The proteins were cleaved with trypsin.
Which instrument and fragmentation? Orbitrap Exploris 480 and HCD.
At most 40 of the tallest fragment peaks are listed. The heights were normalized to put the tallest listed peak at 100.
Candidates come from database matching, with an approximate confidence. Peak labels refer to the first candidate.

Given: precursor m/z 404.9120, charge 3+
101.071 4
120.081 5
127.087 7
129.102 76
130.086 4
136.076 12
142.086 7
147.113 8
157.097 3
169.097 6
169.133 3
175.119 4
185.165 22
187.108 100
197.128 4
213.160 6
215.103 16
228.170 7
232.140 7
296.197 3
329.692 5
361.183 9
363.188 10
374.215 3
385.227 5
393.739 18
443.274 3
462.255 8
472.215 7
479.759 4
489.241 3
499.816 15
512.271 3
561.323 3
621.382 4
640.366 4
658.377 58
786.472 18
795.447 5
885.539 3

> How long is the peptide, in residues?
Its length is 11 residues.

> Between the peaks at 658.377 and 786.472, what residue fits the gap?
The gap comes to 128.095. The residue that fits is lysine (K), residue mass 128.095.

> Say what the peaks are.
147.113: y1, 363.188: y3, 462.255: y4, 561.323: y5, 658.377: y6, 329.692: y6(2+), 786.472: y7, 393.739: y7(2+), 885.539: y8, 443.274: y8(2+), 499.816: y9(2+), 215.103: b2, 129.102: y1-H2O, 130.086: y1-NH3, 640.366: y6-H2O, 385.227: y7-NH3(2+), 187.108: a2, 169.133: internal PV-CO, 185.165: internal VL-CO, 197.128: internal PV, 213.160: internal VL, 228.170: internal VK, 296.197: internal PVV, 512.271: internal PVVSE

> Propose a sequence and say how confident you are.
DVLVKPVVSEK (99%)

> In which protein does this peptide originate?
Large ribosomal subunit protein uL23 (rplW, A0A2A2UIP3, Streptomyces albidoflavus), residues 48 to 58.

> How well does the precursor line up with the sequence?
m/z (calc) = 404.9115; error = +1.3 ppm.

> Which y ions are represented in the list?
y1, y3, y4, y5, y6, y7, y8 and y9.

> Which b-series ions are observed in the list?
b2.